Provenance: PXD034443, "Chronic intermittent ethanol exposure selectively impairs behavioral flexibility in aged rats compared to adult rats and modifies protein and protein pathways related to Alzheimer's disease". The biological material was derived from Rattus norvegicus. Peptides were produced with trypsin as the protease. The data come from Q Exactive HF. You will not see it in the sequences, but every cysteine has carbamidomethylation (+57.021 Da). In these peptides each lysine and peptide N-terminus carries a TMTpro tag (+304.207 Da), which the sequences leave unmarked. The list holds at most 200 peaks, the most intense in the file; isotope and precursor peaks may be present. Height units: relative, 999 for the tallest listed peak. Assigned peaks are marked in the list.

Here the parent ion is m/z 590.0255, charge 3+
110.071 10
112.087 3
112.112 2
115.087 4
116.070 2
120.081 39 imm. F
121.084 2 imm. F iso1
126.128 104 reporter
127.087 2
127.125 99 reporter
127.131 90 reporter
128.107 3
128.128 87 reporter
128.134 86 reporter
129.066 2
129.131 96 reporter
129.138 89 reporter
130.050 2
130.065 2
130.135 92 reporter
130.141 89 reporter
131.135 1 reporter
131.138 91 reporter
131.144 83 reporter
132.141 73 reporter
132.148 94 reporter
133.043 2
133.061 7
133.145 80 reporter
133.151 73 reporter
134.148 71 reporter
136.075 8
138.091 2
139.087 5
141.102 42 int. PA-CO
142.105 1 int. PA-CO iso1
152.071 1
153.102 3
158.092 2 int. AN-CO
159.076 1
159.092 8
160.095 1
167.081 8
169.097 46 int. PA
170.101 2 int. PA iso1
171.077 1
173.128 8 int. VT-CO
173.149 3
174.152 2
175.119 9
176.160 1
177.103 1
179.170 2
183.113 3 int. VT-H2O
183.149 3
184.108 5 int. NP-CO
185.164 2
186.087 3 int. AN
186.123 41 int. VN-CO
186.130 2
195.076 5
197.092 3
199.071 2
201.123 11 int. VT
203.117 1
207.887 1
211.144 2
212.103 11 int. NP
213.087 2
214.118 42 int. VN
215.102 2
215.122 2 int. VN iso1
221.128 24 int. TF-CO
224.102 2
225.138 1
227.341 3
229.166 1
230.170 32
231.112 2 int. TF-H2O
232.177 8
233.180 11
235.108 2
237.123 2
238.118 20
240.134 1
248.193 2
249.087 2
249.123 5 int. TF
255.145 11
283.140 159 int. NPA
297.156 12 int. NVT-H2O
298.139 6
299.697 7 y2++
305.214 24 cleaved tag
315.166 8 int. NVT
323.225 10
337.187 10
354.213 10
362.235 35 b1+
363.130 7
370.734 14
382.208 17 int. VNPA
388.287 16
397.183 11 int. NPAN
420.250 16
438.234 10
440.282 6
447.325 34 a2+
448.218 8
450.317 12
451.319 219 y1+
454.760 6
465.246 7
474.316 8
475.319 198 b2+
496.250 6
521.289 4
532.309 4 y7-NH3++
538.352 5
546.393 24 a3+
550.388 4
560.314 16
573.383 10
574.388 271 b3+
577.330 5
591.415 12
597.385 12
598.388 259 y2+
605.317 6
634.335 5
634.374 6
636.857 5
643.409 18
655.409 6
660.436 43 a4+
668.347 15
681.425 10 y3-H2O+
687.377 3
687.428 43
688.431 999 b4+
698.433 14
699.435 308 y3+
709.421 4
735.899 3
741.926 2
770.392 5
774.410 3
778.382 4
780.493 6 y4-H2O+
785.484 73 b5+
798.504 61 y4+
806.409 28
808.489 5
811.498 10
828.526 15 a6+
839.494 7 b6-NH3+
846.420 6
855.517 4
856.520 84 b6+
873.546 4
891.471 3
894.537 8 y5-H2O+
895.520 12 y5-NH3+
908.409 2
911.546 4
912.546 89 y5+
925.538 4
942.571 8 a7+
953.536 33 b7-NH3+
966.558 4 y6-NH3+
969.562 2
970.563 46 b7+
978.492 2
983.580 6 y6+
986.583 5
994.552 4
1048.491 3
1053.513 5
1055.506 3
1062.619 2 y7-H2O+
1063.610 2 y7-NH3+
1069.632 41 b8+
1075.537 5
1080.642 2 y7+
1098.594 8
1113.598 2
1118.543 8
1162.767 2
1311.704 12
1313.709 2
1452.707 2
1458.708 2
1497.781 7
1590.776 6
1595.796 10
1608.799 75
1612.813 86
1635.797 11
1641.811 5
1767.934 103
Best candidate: GLVNPANVTFK
ID confidence: near certain
Elemental formula: C69[13C]14H136N16[15N]4O21; Theoretical neutral mass: 1767.0540 Da; Precursor error: +0.4 ppm; Explained intensity: 83%; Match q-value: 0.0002; Protein: Acyl-protein thioesterase 1 (Lypla1, P70470); Residues: 191-201; Organism: Rattus norvegicus; Observed mass: 1767.055 Da; Stretches of unproven order: none